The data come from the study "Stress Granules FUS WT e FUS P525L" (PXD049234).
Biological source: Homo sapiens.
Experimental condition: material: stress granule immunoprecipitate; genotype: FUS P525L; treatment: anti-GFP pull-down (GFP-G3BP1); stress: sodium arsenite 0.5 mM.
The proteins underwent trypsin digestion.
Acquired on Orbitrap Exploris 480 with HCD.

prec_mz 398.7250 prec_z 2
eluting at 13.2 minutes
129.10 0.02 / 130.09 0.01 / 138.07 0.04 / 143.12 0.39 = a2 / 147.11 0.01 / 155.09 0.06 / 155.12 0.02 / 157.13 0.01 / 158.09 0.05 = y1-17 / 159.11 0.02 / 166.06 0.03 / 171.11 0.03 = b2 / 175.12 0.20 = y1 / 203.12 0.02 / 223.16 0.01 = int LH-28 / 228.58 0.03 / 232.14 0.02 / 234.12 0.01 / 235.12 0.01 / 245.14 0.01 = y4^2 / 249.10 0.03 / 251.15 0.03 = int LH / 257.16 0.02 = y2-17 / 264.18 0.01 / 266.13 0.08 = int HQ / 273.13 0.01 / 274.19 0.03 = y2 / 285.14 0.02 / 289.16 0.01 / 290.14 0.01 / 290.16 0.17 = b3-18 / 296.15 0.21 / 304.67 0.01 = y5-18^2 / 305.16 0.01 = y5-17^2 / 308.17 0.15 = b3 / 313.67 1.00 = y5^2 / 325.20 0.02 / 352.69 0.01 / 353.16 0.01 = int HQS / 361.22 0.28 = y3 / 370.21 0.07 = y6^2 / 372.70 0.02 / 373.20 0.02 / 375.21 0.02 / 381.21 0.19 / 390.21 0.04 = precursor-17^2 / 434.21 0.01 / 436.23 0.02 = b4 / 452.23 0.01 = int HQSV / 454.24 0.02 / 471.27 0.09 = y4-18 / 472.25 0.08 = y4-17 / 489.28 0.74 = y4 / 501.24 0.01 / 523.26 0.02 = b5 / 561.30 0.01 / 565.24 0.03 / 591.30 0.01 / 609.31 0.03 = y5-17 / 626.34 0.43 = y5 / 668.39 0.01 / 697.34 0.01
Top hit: GLHQSVR [confident]
Elemental formula: C33H57N13O10
Theoretical neutral mass: 795.4351 Da
Precursor mass error: +0.4 ppm
Observed mass: 795.435 Da